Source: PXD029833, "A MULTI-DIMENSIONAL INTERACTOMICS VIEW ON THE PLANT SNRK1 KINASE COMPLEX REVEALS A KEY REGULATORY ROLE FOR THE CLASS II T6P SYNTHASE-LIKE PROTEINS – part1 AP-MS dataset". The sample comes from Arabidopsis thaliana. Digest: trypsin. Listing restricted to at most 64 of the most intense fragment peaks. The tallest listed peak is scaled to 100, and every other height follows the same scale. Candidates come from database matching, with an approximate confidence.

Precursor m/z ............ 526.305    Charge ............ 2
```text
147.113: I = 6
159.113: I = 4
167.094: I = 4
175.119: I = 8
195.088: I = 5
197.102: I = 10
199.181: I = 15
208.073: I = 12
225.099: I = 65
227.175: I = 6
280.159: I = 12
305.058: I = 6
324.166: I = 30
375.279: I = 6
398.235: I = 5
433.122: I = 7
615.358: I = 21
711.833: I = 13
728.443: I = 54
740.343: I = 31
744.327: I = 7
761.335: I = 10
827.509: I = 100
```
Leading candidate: SHVIQQAIR, very high, 99%
Elemental formula: C45H78N16O13
Monoisotopic mass: 1050.5934 Da
Explained intensity: 66%
Bond coverage: 4 of 8
Precursor neutral mass: 1050.595 Da
Stretches of unproven order: S1-H2, Q5-I8
Explained peaks: 827.509 y7, 225.099 b2, 728.443 y6, 324.166 b3, 615.358 y5, 197.102 a2, 175.119 y1